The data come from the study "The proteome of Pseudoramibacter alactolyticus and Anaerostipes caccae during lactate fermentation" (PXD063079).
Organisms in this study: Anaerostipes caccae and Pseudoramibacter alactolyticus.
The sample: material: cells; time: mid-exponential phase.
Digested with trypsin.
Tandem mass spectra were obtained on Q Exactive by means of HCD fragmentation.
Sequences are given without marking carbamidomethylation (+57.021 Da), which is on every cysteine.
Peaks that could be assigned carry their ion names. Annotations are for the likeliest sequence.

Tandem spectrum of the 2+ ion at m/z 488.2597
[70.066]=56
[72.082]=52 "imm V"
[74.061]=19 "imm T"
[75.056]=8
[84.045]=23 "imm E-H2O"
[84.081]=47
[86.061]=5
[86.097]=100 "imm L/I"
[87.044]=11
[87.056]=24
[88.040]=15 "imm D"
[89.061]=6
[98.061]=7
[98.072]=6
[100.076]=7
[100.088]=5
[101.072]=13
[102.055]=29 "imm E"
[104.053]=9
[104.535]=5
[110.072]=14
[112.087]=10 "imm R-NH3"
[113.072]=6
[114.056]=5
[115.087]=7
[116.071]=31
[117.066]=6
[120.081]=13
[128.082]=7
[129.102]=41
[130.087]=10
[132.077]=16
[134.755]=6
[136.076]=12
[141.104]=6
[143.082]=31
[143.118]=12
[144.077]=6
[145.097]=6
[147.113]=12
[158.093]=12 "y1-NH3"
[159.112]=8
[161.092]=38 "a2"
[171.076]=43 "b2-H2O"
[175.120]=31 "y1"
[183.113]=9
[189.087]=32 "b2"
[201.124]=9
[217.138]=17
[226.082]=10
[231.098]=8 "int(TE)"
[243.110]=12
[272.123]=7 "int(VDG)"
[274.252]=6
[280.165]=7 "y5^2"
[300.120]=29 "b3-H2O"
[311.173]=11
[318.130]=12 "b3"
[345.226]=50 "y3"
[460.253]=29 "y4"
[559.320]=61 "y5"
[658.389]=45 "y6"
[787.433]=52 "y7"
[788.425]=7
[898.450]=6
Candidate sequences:
  STEVVDGIR (prob. 0.99)
Bond coverage: 6 of 8 | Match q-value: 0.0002 | Source protein: 3-isopropylmalate dehydrogenase (leuB, B0MCE2) | Residues: 151-159 | Observed mass: 974.505 Da